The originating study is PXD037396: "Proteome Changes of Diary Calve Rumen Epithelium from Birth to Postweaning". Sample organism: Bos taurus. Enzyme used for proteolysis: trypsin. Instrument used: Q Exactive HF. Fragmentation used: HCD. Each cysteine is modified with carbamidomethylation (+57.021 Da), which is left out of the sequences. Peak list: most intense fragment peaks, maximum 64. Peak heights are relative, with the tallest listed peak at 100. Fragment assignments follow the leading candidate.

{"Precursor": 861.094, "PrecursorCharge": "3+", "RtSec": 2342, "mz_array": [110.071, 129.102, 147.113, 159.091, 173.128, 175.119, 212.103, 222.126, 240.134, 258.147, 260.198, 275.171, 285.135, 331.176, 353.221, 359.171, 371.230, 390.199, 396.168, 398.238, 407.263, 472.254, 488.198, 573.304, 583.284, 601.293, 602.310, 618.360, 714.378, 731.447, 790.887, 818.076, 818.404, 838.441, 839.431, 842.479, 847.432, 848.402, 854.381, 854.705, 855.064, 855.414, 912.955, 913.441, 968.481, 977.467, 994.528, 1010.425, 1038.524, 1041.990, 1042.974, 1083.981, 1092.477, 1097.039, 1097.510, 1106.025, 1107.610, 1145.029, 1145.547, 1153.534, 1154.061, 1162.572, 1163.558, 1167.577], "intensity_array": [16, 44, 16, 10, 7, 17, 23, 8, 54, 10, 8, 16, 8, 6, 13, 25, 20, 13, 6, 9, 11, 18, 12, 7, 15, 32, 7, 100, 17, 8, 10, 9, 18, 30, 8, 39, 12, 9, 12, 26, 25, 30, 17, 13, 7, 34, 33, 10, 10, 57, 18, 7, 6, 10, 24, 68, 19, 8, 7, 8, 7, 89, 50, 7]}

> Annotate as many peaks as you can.
- y1, 175.119
- y7, 838.441
- y9, 1038.524
- y10, 1167.577
- y13 2+, 790.887
- y14 2+, 847.432
- y15 2+, 912.955
- y16 2+, 977.467
- y17 2+, 1041.990
- y18 2+, 1106.025
- y19 2+, 1162.572
- y20 3+, 818.076
- b2, 258.147
- b3, 371.230
- y16-H2O 2+, 968.481
- y18-NH3 2+, 1097.510
- y19-NH3 2+, 1154.061
- b2-H2O, 240.134
- b3-H2O, 353.221
- precursor-NH3 3+, 855.414
- y20 3+ M+1, 818.404

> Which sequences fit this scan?
EKLQEEMLQREEAESTLQSFR
Assignment confidence: very strong